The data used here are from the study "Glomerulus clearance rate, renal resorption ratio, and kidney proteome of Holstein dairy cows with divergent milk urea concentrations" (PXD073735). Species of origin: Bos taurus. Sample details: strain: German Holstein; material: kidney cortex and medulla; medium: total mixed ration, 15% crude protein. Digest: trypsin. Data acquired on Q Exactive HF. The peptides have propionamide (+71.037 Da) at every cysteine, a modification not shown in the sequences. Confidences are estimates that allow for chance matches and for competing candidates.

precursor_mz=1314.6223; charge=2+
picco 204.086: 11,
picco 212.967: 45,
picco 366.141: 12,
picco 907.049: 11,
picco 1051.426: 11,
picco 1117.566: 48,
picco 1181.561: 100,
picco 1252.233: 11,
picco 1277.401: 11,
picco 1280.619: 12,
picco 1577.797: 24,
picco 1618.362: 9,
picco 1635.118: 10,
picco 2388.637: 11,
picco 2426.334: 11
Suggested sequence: FAM(ox)ELEGEQPLSVPPSTNSM(ox)LYR
Probability: 60%
Alternative assignments: none of these - 40%
Measured neutral mass: 2627.230 Da
Ion assignments: 366.141 is b3 | 1051.426 is b9 | 1181.561 is y10 | 1280.619 is y11 | 1577.797 is y14